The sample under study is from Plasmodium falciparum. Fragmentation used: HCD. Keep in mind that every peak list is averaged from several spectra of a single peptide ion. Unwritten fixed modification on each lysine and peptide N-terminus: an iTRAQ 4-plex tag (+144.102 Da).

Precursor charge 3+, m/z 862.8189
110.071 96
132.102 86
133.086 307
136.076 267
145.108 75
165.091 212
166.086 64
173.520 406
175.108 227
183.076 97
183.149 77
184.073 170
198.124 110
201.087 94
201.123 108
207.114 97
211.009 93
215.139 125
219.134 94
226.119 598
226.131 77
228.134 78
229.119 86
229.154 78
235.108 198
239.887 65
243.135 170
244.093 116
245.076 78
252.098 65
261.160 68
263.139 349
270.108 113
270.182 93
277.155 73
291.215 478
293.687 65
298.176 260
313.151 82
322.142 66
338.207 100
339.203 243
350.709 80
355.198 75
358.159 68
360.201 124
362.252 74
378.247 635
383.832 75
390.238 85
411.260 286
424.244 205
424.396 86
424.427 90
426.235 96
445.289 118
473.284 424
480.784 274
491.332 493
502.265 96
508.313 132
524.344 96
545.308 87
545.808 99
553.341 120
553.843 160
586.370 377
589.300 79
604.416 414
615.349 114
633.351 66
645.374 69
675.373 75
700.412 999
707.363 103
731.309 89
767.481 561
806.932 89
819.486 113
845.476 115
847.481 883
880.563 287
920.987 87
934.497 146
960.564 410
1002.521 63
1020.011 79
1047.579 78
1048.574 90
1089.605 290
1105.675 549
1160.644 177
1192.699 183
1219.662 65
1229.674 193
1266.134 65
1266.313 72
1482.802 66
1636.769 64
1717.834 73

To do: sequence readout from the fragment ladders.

For the precursor at m/z 862.8189 in charge state 3+, the neutral mass is 2585.435 Da.

y ladder from the C-terminus, baseline water + proton = 19.018:
y1 291.215: +272.197 = K(+144.10)
y2 378.247: +87.032 = S
y3 491.332: +113.085 = L/I
y4 604.416: +113.084 = L/I
y5 767.481: +163.065 = Y
y6 880.563: +113.082 = L/I
y8 1105.675: +225.112 = possibly P + Q
y9 1192.699: +87.024 = S
From: last y ion; to: whole peptide (MH+); difference: 1393.74 = a gap that this step does not resolve

b ladder from the N-terminus, baseline proton = 1.007:
b2 360.201: +359.194 = possibly N + T, or Q + S, after taking off the terminal +144.10
b3 473.284: +113.083 = L/I
b4 586.370: +113.086 = L/I
b5 700.412: +114.042 = N
b6 847.481: +147.069 = F
b7 960.564: +113.083 = L/I
b8 1089.605: +129.041 = E
b9 1160.644: +71.039 = A

Joining the ladders at b 1160.644 and y 1192.699: 234.11 = possibly A + Y, or F + S, or H + P

Together the steps give <gap 359.194>LLNFLEA<gap 234.11>S<gap 225.112>LYLLSK, with each open stretch written as its mass. L is written for L/I.

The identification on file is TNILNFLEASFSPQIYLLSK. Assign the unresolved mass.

359.194: (itraq4)-TN, 359.193 by calculation
234.11: SF, 234.100 by calculation
225.112: PQ, 225.111 by calculation
Peptide mass: 2585.435 Da (calculated).

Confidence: 0.99
Annotation: b5 = 700.412, b6 = 847.481, y2 = 378.247, PQ internal = 226.119, y5 = 767.481, y8 = 1105.675, y3 = 491.332, y1 = 291.215, b3 = 473.284, y4 = 604.416, b7 = 960.564, b4 = 586.370, b8 = 1089.605, y6 = 880.563, immonium Y = 136.076, PQI internal = 339.203, SF internal = 235.108, b10-H2O = 1229.674, y9 = 1192.699, b9 = 1160.644, LE internal = 243.135, y8²⁺ M+1 = 553.843, LE-CO internal = 215.139, b2 = 360.201, y8²⁺ = 553.341, a3 = 445.289, PQIYL internal = 615.349, a6 = 819.486, PQ-CO internal = 198.124, LS internal = 201.123, SF-CO internal = 207.114, EA-H2O internal = 183.076, SPQI internal = 426.235, PQIY internal = 502.265, EA internal = 201.087, y17-H2O²⁺ = 1048.574, IYL internal = 390.238, SPQ internal = 313.151, NI internal = 228.134, intact tag = 145.108, IY internal = 277.155, FL internal = 261.160, SFS internal = 322.142